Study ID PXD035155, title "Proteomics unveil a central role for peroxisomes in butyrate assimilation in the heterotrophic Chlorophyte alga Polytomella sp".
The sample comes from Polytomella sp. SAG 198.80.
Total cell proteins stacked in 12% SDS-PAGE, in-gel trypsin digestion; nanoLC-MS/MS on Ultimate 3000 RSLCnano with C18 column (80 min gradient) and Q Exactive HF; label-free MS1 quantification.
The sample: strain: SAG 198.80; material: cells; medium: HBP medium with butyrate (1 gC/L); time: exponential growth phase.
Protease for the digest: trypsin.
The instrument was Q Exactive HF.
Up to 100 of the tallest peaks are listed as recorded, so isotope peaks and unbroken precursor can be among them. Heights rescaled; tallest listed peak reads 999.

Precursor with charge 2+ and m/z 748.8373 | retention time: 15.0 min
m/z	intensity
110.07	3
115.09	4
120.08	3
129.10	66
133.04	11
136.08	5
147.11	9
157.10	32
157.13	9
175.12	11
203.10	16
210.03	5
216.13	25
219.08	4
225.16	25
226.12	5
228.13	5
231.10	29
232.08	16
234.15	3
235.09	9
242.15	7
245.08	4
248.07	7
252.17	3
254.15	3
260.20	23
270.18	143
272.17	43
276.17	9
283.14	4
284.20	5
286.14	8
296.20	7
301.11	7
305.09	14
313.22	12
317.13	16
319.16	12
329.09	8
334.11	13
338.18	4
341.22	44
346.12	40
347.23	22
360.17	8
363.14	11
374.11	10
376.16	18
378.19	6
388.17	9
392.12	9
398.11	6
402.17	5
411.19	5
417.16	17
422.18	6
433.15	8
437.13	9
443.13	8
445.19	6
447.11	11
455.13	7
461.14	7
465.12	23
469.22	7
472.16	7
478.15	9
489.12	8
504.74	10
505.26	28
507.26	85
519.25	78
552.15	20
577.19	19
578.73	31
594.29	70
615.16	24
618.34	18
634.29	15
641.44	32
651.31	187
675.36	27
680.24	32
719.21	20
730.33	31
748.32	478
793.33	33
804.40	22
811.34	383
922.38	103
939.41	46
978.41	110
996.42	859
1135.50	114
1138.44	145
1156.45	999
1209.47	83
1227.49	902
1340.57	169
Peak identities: y2 +KL = 260.20; y3 +S = 347.23; y4 +C(cam) = 507.26; y5 +S = 594.29; y6 +G = 651.31; y7 +C(cam) = 811.34; y8 +Q = 939.41; y9 +G = 996.42; y10 +C(cam) = 1156.45; y10++ = 578.73; y11 +A = 1227.49; y12 +L = 1340.57; b2 +GV = 157.10; b3 +L = 270.18; b4 +A = 341.22; y6-NH3 = 634.29; y7-H2O = 793.33; y8-NH3 = 922.38; y9-H2O = 978.41; y10-H2O = 1138.44; y11-H2O = 1209.47; b3-H2O = 252.17; a2 = 129.10; a4 = 313.22; SK internal = 216.13; AC(cam) internal = 232.08; SC(cam) internal = 248.07; VLA internal = 284.20; C(cam)GS internal = 305.09; C(cam)GQ internal = 346.12; C(cam)SK internal = 376.16; GSC(cam)S internal = 392.12; AC(cam)GQ internal = 417.16; QC(cam)GS internal = 433.15; C(cam)GSC(cam) internal = 465.12; imm. C(cam) = 133.04
Interpretation: GVLAC(cam)GQC(cam)GSC(cam)SKL
ID confidence: 99%
Formula: C58H101N19O21S3; Monoisotopic mass: 1495.6582 Da; Error: +1.3 ppm; Matched intensity: 77%; Bond coverage: 11 of 13; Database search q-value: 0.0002; Neutral mass: 1495.660 Da; Stretches of unproven order: G1-V2, K13-L14